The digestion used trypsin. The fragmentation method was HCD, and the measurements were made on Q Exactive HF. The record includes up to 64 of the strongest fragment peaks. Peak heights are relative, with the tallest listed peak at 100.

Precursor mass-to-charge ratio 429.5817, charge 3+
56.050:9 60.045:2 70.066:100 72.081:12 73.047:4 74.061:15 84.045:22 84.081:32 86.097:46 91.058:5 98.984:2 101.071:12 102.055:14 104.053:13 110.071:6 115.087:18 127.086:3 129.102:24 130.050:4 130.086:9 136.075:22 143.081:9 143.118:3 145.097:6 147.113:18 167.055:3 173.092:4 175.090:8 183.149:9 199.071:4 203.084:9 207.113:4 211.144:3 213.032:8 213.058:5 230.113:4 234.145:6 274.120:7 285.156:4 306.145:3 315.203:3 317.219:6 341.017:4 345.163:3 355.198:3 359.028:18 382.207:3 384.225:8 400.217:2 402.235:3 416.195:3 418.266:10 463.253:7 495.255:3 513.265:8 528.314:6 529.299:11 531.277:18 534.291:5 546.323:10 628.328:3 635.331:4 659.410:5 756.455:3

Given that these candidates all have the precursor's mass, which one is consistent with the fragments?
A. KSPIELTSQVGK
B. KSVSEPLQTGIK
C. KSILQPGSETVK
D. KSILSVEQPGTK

Candidate B, KSVSEPLQTGIK. b and y ions matched to peaks: 2 for A, 11 for B, 2 for C and 3 for D.

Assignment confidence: near certain, 99%
Interpreted peaks: 70.066: imm(P); 86.097: imm(L/I); 84.081: imm(K-NH3); 129.102: y_1-H2O; 84.045: imm(E-H2O); 531.277: b_5; 147.113: y_1; 74.061: y_1++; 102.055: imm(E); 72.081: imm(V); 101.071: imm(Q); 529.299: y_5-NH3; 418.266: y_4; 546.323: y_5; 183.149: int. PL-CO; 130.086: y_1-NH3; 513.265: b_5-H2O; 384.225: b_4-H2O; 317.219: y_3; 528.314: y_5-H2O; 659.410: y_6; 230.113: int. QT; 628.328: b_6; 756.455: y_7; 315.203: b_3; 402.235: b_4; 211.144: int. PL; 400.217: int. LQTG; 60.045: imm(S)
Likely co-fragmented peptide: AAMAAYATATQSK (3+), giving 143.081: b_2; 234.145: y_2; 274.120: b_3; 416.195: b_5; 463.253: y_4; 534.291: y_5; 635.331: y_6